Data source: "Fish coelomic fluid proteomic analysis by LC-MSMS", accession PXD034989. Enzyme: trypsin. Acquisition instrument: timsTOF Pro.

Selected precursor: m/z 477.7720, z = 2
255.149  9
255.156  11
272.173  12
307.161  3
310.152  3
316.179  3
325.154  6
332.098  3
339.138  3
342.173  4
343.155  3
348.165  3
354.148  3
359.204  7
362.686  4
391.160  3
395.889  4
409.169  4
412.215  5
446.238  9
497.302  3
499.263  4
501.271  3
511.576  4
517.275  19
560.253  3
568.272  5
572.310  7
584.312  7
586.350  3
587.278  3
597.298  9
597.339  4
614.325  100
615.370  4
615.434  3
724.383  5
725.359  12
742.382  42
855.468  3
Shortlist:
#1 VIQPASSPR (99%)
Formula: C41H71N13O13
Monoisotopic mass: 953.5294 Da
Error: +0.0 ppm
Explained intensity: 69%
Cleavages seen: 7 of 8
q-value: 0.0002
From protein: Complement C4B (Chido/Rodgers blood group) (c4b, A0A8D0CMF4)
Location: 445-453
Precursor neutral mass: 953.529 Da
Order taken from the database: P8-R9
Fragment annotation: y2 272.173; y3 359.204; y4 446.238; y5 517.275; y6 614.325; y7 742.382; y8 855.468; y2-NH3 255.149; y3-NH3 342.173; y5-H2O 499.263; y6-NH3 597.298; y7-H2O 724.383; y7-NH3 725.359; y7-H2O(2+) 362.686